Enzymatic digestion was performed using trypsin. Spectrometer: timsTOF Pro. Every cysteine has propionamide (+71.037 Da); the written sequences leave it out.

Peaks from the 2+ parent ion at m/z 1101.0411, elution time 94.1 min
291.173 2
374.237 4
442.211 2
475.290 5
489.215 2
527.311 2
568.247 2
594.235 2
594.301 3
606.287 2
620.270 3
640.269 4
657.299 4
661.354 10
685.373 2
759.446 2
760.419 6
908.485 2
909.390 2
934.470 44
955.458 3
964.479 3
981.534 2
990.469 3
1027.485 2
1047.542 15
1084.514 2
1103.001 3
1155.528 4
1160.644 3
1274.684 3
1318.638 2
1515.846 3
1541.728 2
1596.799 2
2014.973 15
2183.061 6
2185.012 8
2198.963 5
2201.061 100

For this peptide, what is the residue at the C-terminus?
Lysine (K)

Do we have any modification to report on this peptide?
No reportable modification.

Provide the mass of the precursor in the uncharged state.
First m/z − 1.00728, then × 2: 2200.068 Da.

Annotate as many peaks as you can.
374.237 -> y4 | 475.290 -> y5 +T | 661.354 -> y7 +GE | 760.419 -> y8 +V | 934.470 -> y9 +C | 1047.542 -> y10 +L | 1160.644 -> y11 +I | 1274.684 -> y12 +N | 964.479 -> y17^2+ | 2014.973 -> y18 +S | 606.287 -> b6 | 955.458 -> y17-18^2+ | 909.390 -> b8-18

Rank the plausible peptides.
SVSQGFCFNILCVGETGLGK
Probability: 99%

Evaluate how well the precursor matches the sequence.
Theory gives m/z 1101.0401; the error is then +0.9 ppm.

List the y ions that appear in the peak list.
y4, y5, y7, y8, y9, y10, y11, y12, y17 and y18.